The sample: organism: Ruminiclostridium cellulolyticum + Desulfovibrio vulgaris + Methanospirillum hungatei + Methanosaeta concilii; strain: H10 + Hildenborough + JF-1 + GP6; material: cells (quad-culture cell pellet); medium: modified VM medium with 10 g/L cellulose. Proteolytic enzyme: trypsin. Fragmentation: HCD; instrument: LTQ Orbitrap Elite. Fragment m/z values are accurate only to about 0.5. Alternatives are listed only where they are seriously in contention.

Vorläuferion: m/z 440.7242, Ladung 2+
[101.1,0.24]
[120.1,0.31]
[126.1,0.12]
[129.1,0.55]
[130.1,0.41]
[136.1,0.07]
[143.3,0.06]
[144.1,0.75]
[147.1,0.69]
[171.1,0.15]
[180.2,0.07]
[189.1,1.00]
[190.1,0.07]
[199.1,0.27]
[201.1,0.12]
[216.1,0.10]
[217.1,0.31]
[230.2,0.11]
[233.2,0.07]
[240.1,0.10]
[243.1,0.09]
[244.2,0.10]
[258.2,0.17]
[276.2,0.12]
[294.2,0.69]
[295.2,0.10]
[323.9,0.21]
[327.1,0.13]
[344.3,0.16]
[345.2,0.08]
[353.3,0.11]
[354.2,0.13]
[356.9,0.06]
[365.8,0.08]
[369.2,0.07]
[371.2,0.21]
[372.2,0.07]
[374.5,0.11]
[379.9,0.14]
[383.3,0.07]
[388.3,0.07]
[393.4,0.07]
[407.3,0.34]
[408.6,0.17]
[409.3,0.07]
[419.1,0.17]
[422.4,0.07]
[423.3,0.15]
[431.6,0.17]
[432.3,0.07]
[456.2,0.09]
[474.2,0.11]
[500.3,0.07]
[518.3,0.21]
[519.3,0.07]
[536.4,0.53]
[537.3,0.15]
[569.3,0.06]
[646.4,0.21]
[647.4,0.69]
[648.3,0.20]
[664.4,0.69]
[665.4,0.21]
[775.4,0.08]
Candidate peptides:
* DTQELFK (99%)
PTMs: none
Calculated mass: 879.4338 Da
Intensity explained: 53%
Backbone bonds with an ion: 6 of 6
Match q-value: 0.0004
Species: Ruminiclostridium cellulolyticum
Order not shown by the fragments: none
Annotated peaks: 120.1 F immonium, 129.1 y1-H2O, 147.1 y1, 189.1 a2, 199.1 b2-H2O, 217.1 b2, 276.2 y2-H2O, 294.2 y2, 327.1 b3-H2O, 345.2 b3, 383.3 y6++, 407.3 y3, 431.6 precursor-H2O++, 456.2 b4-H2O, 474.2 b4, 518.3 y4-H2O, 536.4 y4, 537.3 y4 iso1, 569.3 b5-H2O, 646.4 y5-H2O, 664.4 y5, 665.4 y5 iso1